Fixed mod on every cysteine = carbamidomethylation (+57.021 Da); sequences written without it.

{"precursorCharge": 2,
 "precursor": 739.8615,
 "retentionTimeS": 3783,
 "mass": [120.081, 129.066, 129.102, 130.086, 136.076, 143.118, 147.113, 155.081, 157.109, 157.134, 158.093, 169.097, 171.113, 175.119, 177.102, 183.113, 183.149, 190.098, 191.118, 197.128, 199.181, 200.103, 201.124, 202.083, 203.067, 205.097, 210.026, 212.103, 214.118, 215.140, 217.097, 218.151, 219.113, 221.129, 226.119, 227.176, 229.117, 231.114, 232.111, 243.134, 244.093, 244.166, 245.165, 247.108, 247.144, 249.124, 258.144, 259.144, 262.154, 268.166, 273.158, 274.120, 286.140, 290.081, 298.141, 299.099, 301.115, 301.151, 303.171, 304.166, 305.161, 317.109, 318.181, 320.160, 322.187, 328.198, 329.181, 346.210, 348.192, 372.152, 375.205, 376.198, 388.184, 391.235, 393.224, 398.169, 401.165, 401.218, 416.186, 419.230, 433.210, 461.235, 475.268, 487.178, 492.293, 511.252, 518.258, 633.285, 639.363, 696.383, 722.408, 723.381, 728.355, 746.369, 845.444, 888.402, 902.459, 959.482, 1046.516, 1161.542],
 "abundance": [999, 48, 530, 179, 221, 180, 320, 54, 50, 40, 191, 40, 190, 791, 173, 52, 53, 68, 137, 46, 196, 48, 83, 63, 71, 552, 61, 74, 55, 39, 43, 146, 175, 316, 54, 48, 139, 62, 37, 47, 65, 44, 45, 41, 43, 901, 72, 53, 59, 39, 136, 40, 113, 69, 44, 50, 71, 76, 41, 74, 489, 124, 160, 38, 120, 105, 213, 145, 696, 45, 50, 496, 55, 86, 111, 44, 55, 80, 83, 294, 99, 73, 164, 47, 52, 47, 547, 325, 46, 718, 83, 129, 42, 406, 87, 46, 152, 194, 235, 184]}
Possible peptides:
  FGLDSGGVLDGDQAK 0.99
Mods: none | Elemental formula: C63H99N17O24 | Theoretical neutral mass: 1477.7049 Da | Precursor error: +2.4 ppm | Bonds covered: 13 of 14 | Protein match: Phosphohexose mutase family protein (TDE_0864, Q73PD5) | Observed mass: 1477.708 Da | Order not shown by the fragments: F1-G2
Fragment assignments:
147.113 → y1
218.151 → y2
346.210 → y3
461.235 → y4
518.258 → y5
633.285 → y6
746.369 → y7
845.444 → y8
902.459 → y9
959.482 → y10
1046.516 → y11
1161.542 → y12
205.097 → b2
318.181 → b3
433.210 → b4
129.102 → y1-H2O
130.086 → y1-NH3
201.124 → y2-NH3
328.198 → y3-H2O
329.181 → y3-NH3
728.355 → y7-H2O
177.102 → a2
202.083 → int SGG
214.118 → int GGV
286.140 → int GLD
301.115 → int GDQ
301.151 → int SGGV
317.109 → int DSGG
372.152 → int GDQA
401.165 → int LDGD
120.081 → imm(F)

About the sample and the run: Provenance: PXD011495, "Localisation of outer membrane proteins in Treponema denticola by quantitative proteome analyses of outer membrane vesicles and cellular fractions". The sample was taken from Treponema denticola ATCC 35405. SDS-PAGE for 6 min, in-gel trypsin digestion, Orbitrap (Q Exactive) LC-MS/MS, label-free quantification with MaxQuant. The peptides result from digestion with trypsin. Peptides were fragmented with HCD and the spectra were recorded on Q Exactive.